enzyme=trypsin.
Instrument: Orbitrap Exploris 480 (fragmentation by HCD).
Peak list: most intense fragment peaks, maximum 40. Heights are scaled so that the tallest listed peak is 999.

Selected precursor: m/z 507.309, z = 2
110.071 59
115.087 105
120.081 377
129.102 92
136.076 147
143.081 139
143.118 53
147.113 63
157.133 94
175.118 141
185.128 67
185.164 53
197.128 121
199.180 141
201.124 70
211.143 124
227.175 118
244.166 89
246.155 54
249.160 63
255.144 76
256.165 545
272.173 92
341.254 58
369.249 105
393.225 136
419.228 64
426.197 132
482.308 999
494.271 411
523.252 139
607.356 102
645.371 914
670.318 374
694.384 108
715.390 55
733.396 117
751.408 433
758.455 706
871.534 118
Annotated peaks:
175.12	y1 +R
272.17	y2 +P
482.31	y4 +PL
645.37	y5 +Y
758.46	y6 +L
871.53	y7 +I
143.08	b2 +AA
256.17	b3 +I
369.25	b4 +L
255.14	y2-NH3
115.09	a2
341.25	a4
157.13	int(AI-CO)
185.13	int(AI)
199.18	int(IL-CO)
211.14	int(PL)
227.18	int(IL)
136.08	imm Y
Leading candidate: AAILYPLPR [tentative]; or AALLYPLPR [tentative]